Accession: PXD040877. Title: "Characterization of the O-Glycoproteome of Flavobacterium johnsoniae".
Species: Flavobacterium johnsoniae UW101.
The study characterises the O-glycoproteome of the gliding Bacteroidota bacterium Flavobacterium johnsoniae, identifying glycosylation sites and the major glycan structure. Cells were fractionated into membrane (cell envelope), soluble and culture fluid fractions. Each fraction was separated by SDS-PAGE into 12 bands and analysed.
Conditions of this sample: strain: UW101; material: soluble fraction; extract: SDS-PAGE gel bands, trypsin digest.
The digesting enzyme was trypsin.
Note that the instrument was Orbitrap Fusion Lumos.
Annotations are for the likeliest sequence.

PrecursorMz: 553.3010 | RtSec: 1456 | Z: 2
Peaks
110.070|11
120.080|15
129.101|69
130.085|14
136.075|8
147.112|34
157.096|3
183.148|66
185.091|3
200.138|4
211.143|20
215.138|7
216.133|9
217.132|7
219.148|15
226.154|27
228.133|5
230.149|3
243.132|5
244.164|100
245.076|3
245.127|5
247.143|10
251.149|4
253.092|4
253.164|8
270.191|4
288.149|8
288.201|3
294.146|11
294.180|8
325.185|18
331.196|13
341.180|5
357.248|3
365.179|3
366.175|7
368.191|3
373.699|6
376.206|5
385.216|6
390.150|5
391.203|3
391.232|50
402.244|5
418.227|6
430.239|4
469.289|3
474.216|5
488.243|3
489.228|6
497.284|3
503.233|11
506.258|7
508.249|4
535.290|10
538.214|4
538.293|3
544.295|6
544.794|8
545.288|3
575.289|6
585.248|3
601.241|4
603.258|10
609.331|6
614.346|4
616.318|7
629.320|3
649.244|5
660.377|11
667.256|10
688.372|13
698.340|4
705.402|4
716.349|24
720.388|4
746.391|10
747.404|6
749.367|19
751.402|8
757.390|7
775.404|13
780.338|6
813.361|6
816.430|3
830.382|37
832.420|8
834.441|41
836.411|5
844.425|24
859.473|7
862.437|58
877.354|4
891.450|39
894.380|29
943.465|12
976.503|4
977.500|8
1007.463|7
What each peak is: 147.112 (y1 +K) | 244.164 (y2 +P) | 331.196 (y3 +S) | 418.227 (y4 +S) | 836.411 (y7 +DW[Trp->Kynurenin]I) | 270.191 (b2 +LR) | 385.216 (b3 +D) | 575.289 (b4 +W[Trp->Kynurenin]) | 288.149 (b4 2+) | 688.372 (b5 +I) | 775.404 (b6 +S) | 862.437 (b7 +S) | 129.101 (y1-H2O) | 130.085 (y1-NH3) | 226.154 (y2-H2O) | 488.243 (y8-NH3 2+) | 253.164 (b2-NH3) | 368.191 (b3-NH3) | 757.390 (b6-H2O) | 844.425 (b7-H2O) | 660.377 (a5) | 834.441 (a7) | 544.295 (parent-H2O 2+) | 544.794 (parent-H2O 2+ isotope)
Top candidate: LRDW[Trp->Kynurenin]ISSPK
Confidence: 0.90
Other possibilities: none close
Molecular formula: C49H80N14O15
Precursor error: -4.8 ppm
Share of listed intensity explained: 41%
Organism: Flavobacterium johnsoniae
Neutral mass: 1104.587 Da
Residues the ladder does not order: L1-R2